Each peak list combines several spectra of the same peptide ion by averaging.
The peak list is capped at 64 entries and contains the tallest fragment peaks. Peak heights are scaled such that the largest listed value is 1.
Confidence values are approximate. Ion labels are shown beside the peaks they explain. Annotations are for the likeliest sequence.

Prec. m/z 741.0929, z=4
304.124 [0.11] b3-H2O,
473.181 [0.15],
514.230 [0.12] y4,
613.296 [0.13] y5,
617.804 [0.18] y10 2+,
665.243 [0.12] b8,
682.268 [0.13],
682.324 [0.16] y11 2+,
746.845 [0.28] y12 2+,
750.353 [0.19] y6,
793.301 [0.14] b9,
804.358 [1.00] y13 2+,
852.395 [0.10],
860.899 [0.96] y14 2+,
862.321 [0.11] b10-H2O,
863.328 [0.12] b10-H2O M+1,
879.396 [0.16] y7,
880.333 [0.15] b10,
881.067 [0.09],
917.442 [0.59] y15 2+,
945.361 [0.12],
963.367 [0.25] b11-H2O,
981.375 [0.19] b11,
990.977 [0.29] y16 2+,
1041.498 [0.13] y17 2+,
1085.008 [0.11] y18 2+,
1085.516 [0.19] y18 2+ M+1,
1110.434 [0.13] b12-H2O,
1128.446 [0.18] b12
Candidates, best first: {"SSFGGGGDQSTFLLDEELELEHVDHSR": "very high, 99%"}
Modifications: none
Chemical formula: C126H189N35O48
Share of listed intensity explained: 91%
Backbone bonds with an ion: 14 of 26
Order taken from the database: S1-D8, L18-L20, D24-R27

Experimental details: Organism of origin: Zea mays. Fragmentation method: CID.